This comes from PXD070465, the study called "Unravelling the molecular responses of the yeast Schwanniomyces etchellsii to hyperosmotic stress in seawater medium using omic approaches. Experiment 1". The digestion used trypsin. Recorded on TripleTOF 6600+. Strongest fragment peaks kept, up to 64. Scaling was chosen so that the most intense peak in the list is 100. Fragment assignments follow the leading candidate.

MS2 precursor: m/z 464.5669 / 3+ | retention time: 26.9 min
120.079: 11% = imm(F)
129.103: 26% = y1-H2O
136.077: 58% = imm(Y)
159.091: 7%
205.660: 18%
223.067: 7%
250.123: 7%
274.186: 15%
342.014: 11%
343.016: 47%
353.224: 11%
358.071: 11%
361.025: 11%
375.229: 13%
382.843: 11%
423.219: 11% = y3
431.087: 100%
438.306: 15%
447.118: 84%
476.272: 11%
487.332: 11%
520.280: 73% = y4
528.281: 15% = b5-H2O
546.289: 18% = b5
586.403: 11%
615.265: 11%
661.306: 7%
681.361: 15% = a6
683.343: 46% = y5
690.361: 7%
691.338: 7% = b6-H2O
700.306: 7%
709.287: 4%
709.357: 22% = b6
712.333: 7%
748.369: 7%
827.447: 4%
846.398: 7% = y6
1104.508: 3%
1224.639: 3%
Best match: APYTIYYPFEK
Confidence in the match: fairly high
Modified residues: none; Formula: C70H94N12O18; Calculated mass: 1390.6809 Da; Precursor mass error: -1.5 ppm; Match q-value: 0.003